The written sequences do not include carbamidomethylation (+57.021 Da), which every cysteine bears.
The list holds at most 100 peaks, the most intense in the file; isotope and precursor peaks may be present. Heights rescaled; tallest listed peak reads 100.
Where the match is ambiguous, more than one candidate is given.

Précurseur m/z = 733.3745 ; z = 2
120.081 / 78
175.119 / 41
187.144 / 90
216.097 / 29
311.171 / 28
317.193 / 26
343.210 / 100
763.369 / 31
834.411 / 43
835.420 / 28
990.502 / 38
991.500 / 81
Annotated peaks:
immonium F: 120.081
y1: 175.119
b3: 216.097
b4-H2O: 311.171
y3: 343.210
y7: 763.369
y8: 834.411
y8 isotope: 835.420
y10: 990.502
Ranking:
- AGSLFGVAFSADAPR [90%]
Elemental formula: C66H100N18O20
Monoisotopic mass: 1464.7361 Da
Mass error: -1.1 ppm
Bonds covered: 6 of 14
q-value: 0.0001
Residues the ladder does not order: A1-S3, L4-F5, G6-V7, F9-D12, A13-P14

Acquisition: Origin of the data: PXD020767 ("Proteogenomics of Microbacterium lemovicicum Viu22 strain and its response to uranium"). The sample was sourced from Microbacterium sp. LEw-1055. Experimental condition: strain: Viu22. The digestion used trypsin. Instrument for these spectra: Q Exactive HF.